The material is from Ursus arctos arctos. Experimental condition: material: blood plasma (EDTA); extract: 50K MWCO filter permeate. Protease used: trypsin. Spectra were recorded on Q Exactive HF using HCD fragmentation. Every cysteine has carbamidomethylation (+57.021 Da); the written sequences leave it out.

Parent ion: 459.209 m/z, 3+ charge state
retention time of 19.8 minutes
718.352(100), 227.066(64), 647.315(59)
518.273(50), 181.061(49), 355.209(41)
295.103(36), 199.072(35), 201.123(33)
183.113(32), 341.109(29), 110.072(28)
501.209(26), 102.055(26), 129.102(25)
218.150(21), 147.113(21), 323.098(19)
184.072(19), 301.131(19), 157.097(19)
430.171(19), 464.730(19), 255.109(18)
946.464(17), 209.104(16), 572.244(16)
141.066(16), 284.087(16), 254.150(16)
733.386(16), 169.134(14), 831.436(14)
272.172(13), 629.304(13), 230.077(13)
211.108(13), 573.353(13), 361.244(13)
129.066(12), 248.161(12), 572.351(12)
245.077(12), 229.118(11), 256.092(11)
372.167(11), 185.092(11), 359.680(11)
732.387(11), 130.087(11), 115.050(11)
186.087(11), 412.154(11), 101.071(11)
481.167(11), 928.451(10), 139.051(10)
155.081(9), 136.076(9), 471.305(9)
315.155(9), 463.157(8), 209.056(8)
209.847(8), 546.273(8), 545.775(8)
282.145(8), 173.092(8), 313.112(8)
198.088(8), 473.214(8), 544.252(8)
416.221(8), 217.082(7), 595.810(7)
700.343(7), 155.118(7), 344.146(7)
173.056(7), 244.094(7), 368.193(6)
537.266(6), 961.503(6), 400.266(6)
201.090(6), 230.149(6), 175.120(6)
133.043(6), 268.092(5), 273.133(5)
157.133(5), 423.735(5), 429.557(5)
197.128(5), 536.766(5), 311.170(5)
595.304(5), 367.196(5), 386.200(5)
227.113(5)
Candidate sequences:
1. EDGGAS[+27.9949]LAEYHAK [high, 90%]
Modified residues: formylation on S6 | Elemental formula: C58H86N16O23 | Calculated mass: 1374.6052 Da | Bonds covered: 9 of 12 | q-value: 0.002 | Measured neutral mass: 1374.605 Da | Residues the ladder does not order: E1-D2, G3-A5
Identified fragments: 147.113 is y1, 218.150 is y2, 355.209 is y3, 518.273 is y4, 647.315 is y5, 718.352 is y6, 359.680 is y6++, 831.436 is y7, 416.221 is y7++, 946.464 is y8, 245.077 is b2, 129.102 is y1-H2O, 130.087 is y1-NH3, 201.123 is y2-NH3, 629.304 is y5-H2O, 315.155 is y5-H2O++, 700.343 is y6-H2O, 928.451 is y8-H2O, 464.730 is y8-H2O++, 227.066 is b2-H2O, 284.087 is b3-H2O, 341.109 is b4-H2O, 102.055 is a1, 217.082 is a2, 101.071 is internal GA-CO, 115.050 is internal GG, 129.066 is internal GA, 173.056 is internal DG, 186.087 is internal GGA, 209.104 is internal HA, 211.108 is internal S[+27.9949]L-H2O, 229.118 is internal S[+27.9949]L, 230.077 is internal DGG, 244.094 is internal GAS[+27.9949], 273.133 is internal YH-CO, 301.131 is internal YH, 372.167 is internal YHA, 430.171 is internal EYH, 501.209 is internal AEYH, 110.072 is imm(H), 136.076 is imm(Y)